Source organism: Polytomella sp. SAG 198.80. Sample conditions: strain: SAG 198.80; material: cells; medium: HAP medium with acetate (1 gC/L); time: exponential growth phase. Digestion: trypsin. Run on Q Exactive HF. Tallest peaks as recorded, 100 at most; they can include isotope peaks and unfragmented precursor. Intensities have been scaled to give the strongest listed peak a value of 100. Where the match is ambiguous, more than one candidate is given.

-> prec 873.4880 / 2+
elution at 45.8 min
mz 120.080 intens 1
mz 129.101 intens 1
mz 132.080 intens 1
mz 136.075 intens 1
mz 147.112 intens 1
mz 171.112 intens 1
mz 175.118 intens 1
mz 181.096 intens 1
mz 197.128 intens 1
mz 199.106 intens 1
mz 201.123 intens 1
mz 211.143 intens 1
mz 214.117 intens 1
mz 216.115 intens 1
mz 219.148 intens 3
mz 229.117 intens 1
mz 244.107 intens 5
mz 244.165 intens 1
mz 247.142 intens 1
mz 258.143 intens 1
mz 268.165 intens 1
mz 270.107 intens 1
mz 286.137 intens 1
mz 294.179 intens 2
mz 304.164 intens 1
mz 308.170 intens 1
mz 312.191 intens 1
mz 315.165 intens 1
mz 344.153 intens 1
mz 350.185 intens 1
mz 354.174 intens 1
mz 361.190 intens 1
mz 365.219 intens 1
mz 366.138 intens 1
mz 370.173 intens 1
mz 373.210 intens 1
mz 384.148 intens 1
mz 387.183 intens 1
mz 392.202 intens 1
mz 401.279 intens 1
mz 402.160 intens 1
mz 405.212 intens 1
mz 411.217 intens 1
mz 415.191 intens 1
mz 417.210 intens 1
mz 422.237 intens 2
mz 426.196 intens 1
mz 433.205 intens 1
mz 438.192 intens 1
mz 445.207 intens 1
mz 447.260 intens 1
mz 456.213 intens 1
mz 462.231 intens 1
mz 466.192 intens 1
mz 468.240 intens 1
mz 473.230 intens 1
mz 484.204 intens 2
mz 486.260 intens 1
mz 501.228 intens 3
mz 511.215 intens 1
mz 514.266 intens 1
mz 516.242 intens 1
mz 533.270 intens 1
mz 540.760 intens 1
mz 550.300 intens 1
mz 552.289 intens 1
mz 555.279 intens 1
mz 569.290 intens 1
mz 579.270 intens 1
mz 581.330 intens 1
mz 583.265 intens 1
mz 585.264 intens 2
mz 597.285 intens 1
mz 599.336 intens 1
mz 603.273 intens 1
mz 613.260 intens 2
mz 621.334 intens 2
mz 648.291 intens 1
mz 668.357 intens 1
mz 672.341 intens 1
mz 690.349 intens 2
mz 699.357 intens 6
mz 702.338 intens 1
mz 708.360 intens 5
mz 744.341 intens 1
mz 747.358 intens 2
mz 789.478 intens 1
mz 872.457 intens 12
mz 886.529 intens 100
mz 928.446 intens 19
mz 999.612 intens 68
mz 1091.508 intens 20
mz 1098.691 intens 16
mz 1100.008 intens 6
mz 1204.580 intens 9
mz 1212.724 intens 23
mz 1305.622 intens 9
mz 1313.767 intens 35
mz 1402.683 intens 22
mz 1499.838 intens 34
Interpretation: FVGETNVLPSTSLLIR
Conf.: 99%
Modified residues: none
Molecular formula: C79H132N20O24
Monoisotopic mass: 1744.9723 Da
Precursor mass error: -6.2 ppm
Bond coverage: 10 of 15
Neutral mass: 1744.961 Da
Order taken from the database: F1-V2, S10-L13
Peak annotations:
175.118 → y1
401.279 → y3
789.478 → y7
886.529 → y8
999.612 → y9
1098.691 → y10
1212.724 → y11
1313.767 → y12
1499.838 → y14
247.142 → b2
304.164 → b3
433.205 → b4
648.291 → b6
747.358 → b7
415.191 → b4-H2O
516.242 → b5-H2O
219.148 → a2
405.212 → a4
201.123 → SL internal
211.143 → LP internal
214.117 → NV internal
286.137 → VGE internal
315.165 → TNV internal
387.183 → VGET internal
402.160 → GETN internal
599.336 → PSTSLL internal
120.080 → immonium F
Likely co-fragmented peptide: GWVPTLYGYSAQGAFK (2+), giving y1 147.112, b2 244.107, y2 294.179, y3 365.219, y4 422.237, y6 621.334, y7 708.360, y9 928.446, y10 1091.508, y13 1402.683